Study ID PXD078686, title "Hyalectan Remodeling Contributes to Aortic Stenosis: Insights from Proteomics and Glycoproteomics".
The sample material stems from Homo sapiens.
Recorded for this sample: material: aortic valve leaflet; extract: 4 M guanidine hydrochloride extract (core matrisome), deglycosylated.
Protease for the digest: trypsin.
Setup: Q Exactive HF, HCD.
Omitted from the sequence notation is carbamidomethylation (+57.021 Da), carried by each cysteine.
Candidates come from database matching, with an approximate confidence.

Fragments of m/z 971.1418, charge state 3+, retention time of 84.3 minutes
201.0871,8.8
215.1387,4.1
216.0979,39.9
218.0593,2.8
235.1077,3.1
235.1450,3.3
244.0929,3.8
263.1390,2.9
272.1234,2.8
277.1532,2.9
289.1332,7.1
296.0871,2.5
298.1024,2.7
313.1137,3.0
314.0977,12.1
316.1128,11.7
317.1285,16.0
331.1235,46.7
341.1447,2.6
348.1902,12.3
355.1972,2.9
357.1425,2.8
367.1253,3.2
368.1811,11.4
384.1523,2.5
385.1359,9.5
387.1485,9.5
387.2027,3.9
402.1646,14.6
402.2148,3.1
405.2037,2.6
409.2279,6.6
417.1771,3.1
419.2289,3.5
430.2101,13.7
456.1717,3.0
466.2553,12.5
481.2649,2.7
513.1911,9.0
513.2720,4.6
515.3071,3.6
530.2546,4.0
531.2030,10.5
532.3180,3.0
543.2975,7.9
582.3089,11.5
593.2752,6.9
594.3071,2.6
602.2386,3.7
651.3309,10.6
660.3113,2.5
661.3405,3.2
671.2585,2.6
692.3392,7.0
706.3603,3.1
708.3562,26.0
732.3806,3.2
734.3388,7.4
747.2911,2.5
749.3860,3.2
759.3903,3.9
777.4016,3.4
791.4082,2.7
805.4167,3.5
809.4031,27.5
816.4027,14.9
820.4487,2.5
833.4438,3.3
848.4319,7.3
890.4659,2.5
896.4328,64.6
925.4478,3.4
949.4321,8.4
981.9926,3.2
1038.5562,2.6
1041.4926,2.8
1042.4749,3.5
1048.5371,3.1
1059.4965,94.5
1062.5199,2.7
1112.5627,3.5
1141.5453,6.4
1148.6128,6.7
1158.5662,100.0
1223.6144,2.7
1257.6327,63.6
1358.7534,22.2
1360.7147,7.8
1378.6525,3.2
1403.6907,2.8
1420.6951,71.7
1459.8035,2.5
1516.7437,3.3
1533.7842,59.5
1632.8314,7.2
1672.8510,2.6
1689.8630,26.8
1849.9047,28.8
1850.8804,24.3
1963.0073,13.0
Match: SQDAEASFLLCGVLYVVYSTGGQGPHR
ID confidence: firm, 99%
PTMs: only the fixed ones
Elemental formula: C128H195N35O41S
Cleavages seen: 22 of 26
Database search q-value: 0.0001
Protein: Olfactomedin-like protein 1 (OLFML1, Q6UWY5)
Organism: Homo sapiens
Ion assignments:
201.0871	int(AE)
216.0979	b2
218.0593	int(CG)
235.1077	int(SF)
235.1450	int(YV-CO)
244.0929	int(QD)
263.1390	int(YV)
272.1234	int(AEA)
277.1532	int(LY)
298.1024	int(DAE-H2O)
313.1137	b3-H2O
314.0977	b3-NH3
316.1128	int(DAE)
317.1285	int(CGV)
331.1235	b3
348.1902	int(SFL)
384.1523	b4-H2O
385.1359	b4-NH3
387.1485	int(DAEA)
387.2027	int(LLC)
402.1646	b4
405.2037	y8++
409.2279	y3
419.2289	int(ASFL)
430.2101	int(LCGV)
466.2553	y4
513.1911	b5-H2O
530.2546	y10++
531.2030	b5
594.3071	y5
602.2386	b6
651.3309	y6
671.2585	b7-H2O
708.3562	y7
809.4031	y8
896.4328	y9
925.4478	y17++
949.4321	b9
981.9926	y18++
1038.5562	y19++
1041.4926	y10-H2O
1042.4749	y10-NH3
1059.4965	y10
1062.5199	b10
1141.5453	y11-NH3
1158.5662	y11
1257.6327	y12
1378.6525	b13
1403.6907	y13-NH3
1420.6951	y13
1516.7437	y14-NH3
1533.7842	y14
1632.8314	y15
1672.8510	y16-NH3
1689.8630	y16
1849.9047	y17
1963.0073	y18